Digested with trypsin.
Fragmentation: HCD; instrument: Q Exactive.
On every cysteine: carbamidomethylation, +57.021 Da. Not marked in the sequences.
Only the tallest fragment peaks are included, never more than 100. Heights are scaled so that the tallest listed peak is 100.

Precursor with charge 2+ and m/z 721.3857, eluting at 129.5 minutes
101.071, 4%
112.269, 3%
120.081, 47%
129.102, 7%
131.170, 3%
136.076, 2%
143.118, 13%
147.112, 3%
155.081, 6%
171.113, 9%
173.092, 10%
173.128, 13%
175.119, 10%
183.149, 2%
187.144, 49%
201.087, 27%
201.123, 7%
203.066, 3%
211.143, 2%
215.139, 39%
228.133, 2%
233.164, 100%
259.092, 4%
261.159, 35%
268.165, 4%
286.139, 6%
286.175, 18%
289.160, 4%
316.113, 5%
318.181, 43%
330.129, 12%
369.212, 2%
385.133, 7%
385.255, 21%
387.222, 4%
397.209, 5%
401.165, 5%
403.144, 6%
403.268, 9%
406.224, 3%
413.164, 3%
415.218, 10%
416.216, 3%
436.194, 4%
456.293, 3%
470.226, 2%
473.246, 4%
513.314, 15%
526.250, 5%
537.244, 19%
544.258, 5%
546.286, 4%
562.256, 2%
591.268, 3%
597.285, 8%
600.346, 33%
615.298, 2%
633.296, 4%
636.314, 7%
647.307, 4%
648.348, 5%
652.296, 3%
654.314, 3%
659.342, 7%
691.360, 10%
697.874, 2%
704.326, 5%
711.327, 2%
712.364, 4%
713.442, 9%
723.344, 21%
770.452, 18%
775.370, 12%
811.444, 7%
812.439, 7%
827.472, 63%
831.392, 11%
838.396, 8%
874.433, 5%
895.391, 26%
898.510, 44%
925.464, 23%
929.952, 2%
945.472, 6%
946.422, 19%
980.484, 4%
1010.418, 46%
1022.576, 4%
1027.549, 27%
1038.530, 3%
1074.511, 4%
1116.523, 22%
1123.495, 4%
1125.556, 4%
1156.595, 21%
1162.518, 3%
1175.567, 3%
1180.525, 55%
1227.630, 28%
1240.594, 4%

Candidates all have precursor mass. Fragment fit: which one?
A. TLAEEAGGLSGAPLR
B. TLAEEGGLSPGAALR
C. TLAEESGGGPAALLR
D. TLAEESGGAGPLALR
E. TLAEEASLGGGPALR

Answer: A
Tally of matched b and y ions: 16 for A, 9 for B, 9 for C, 9 for D and 13 for E.

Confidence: 0.99
Peaks accounted for:
175.119	y1
187.144	a2
215.139	b2
228.133	int GGL
268.165	b3-H2O
286.175	b3
330.129	int AEE
385.255	y3
387.222	a4
397.209	b4-H2O
401.165	int AEEA
415.218	b4
456.293	y4
513.314	y5
526.250	b5-H2O
544.258	b5
597.285	b6-H2O
600.346	y6
615.298	b6
654.314	b7-H2O
711.327	b8-H2O
770.452	y8
827.472	y9
898.510	y10
1027.549	y11
1156.595	y12
1227.630	y13
Probable second peptide in the scan: FIGLDGDSVTM[Oxidation]NR (2+), giving b2 261.159, y2 289.160, b3 318.181, y3 436.194, y4 537.244, y5 636.314, y6 723.344, y8 895.391, y9 1010.418, y11 1180.525